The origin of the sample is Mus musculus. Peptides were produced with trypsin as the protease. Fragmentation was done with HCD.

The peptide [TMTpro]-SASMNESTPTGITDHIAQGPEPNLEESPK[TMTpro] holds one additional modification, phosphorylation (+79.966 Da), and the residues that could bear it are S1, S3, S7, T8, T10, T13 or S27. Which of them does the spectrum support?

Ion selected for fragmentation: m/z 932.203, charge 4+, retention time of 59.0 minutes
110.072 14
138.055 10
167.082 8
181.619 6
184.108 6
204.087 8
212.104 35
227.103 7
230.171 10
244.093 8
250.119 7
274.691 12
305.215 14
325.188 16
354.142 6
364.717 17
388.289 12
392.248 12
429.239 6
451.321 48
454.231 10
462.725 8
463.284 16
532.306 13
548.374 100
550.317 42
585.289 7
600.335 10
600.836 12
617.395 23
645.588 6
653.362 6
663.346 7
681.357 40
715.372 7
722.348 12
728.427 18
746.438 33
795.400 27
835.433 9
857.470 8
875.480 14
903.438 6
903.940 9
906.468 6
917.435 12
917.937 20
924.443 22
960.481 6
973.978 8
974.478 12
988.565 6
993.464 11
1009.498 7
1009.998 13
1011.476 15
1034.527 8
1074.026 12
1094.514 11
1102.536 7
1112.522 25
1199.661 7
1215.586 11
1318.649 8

The ions y3 at 715.372, b15(2+) at 917.435 and b16(2+) at 973.978 fit S27 and not T13. The observation of y3 at 715.372, b15(2+) at 917.435 and b16(2+) at 973.978 is consistent with S27 and inconsistent with T10. A fit to b15(2+) at 917.435, b16(2+) at 973.978 and b8 at 1112.522 is obtained with S27 and not with T8. The modification lies on S27, hence [TMTpro]-SASMNESTPTGITDHIAQGPEPNLEES[Phospho]PK[TMTpro].

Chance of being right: 99%
Peak identities: 110.072 is immonium H | 184.108 is int(PN-28) | 212.104 is int(PN) | 227.103 is int(PE) | 244.093 is int(NE) | 274.691 is y2(2+) | 305.215 is tag ion | 325.188 is int(PNL) | 354.142 is int(TDH) | 392.248 is b1 | 451.321 is y1 | 454.231 is int(EPNL) | 463.284 is b2 | 532.306 is b3-18 | 548.374 is y2 | 550.317 is b3 | 585.289 is int(PTGITD) | 600.335 is y8-98(2+) | 600.836 is y8-98(2+)+i | 617.395 is y3-98 | 653.362 is a4 | 663.346 is b4-18 | 681.357 is b4 | 715.372 is y3 | 746.438 is y4-98 | 795.400 is b5 | 875.480 is y5-98 | 917.435 is b15(2+) | 917.937 is b15(2+)+i | 924.443 is b6 | 973.978 is b16(2+) | 974.478 is b16(2+)+i | 988.565 is y6-98 | 993.464 is b7-18 | 1009.498 is b17(2+) | 1009.998 is b17(2+)+i | 1011.476 is b7 | 1094.514 is b8-18 | 1112.522 is b8 | 1199.661 is y8-98